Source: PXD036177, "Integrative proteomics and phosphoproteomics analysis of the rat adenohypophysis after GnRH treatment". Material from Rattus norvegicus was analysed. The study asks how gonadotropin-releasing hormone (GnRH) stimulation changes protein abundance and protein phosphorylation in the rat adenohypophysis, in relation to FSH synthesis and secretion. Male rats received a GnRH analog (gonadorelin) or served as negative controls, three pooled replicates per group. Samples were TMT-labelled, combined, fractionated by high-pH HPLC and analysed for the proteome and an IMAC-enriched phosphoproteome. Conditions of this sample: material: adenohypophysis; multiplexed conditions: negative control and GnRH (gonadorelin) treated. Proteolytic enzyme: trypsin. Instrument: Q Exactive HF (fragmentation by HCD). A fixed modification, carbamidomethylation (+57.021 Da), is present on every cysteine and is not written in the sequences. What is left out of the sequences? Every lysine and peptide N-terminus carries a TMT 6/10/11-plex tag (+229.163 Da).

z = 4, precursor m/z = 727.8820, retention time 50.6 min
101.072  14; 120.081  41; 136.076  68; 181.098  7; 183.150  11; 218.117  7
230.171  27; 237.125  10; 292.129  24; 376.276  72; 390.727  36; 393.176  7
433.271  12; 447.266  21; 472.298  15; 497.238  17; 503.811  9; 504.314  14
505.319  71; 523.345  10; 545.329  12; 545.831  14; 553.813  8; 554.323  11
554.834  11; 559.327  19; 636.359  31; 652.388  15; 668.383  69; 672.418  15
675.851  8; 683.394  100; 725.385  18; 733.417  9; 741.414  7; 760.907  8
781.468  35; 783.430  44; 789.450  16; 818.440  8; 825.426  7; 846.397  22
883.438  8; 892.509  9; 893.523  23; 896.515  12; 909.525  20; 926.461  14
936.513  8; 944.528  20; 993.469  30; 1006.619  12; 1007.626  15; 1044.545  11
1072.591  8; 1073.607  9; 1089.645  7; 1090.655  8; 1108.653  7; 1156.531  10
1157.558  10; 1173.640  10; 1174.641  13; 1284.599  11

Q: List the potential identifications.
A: ISELGSQLSDEAVEDGLFHEFK
P(correct): 0.98

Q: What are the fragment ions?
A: 376.276 -> y1; 120.081 -> immonium F; 230.171 -> tag ion; 944.528 -> b7; 559.327 -> b3; 725.385 -> y10^2+; 789.450 -> y4; 672.418 -> b4; 652.388 -> y3; 101.072 -> immonium Q; 926.461 -> y14^2+; 523.345 -> y2; 760.907 -> y11^2+; 553.813 -> y7^2+; 936.513 -> y5; 675.851 -> y9^2+; 825.426 -> y12^2+
Probable co-eluting peptide: ELPNPLLTYQLYEK, 3+, precursor 727.09. Ions: 472.298 -> b2; 505.319 -> y2; 668.383 -> y3; 683.394 -> b4; 781.468 -> y4; 909.525 -> y5; 1006.619 -> b7; 1072.591 -> y6; 1173.640 -> y7